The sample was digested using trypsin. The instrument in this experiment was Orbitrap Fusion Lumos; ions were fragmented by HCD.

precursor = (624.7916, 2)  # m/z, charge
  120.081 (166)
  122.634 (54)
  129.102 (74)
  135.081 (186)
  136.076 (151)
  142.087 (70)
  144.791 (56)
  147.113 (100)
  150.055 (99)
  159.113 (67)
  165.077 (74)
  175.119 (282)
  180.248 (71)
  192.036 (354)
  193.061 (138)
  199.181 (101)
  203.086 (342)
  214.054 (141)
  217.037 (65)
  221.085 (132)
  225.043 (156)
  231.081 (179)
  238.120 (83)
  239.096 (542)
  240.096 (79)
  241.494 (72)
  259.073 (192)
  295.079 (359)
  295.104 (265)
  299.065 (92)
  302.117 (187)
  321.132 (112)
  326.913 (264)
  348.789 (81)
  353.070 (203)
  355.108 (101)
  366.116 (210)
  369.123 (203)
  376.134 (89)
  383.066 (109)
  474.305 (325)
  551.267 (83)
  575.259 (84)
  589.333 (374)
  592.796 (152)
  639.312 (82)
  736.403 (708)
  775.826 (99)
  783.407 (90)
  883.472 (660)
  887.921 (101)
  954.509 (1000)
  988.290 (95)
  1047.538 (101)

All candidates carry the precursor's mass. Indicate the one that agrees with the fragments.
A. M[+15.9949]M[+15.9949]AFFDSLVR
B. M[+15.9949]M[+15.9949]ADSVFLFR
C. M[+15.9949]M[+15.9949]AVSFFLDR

It's A: M[+15.9949]M[+15.9949]AFFDSLVR. Looking at matched b and y ions, we get 8 for A, 6 for B and 6 for C.

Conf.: very high
Labelled peaks: imm. F at 120.081 | y1 at 175.119 | b2-CH4SO at 231.081 | b2 at 295.079 | b3-CH4SO at 302.117 | b3 at 366.116 | y4 at 474.305 | y5 at 589.333 | prec-CH4SO^2 at 592.796 | y6 at 736.403 | y7 at 883.472 | y8 at 954.509